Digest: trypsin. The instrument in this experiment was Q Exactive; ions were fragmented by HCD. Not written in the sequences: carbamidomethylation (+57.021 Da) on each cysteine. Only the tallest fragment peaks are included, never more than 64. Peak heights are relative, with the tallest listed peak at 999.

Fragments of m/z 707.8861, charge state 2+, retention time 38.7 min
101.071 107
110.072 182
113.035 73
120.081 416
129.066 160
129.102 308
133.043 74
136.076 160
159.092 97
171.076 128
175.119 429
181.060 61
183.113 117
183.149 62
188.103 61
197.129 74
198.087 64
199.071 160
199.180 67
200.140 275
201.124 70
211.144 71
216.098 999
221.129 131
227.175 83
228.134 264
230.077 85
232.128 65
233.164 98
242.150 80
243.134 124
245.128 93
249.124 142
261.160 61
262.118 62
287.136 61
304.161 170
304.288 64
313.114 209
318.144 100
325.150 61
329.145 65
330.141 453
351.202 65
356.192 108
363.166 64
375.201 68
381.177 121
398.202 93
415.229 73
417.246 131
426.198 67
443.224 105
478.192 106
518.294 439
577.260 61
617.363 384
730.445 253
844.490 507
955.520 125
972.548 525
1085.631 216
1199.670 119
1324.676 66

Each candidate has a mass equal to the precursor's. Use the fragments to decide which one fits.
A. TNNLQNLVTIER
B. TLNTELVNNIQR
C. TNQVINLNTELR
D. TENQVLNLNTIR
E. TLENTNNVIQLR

TNNLQNLVTIER, option A. Series b and y, matched ions: 13 for A, 1 for B, 7 for C, 1 for D and 1 for E.

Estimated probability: 0.99
Assignments:
ion	m/z
y1	175.119
y2	304.161
y3	417.246
y4	518.294
y5	617.363
y6	730.445
y7	844.490
y8	972.548
y9	1085.631
y10	1199.670
b2	216.098
b3	330.141
b4	443.224
y2-NH3	287.136
y8-NH3	955.520
b2-H2O	198.087
b2-NH3	199.071
b3-NH3	313.114
b4-NH3	426.198
a2	188.103
a4	415.229
int. VT-H2O	183.113
int. NL-CO	200.140
int. VT	201.124
int. NL	228.134
int. LQ	242.150
int. IE	243.134
int. NLQ	356.192
immonium Q	101.071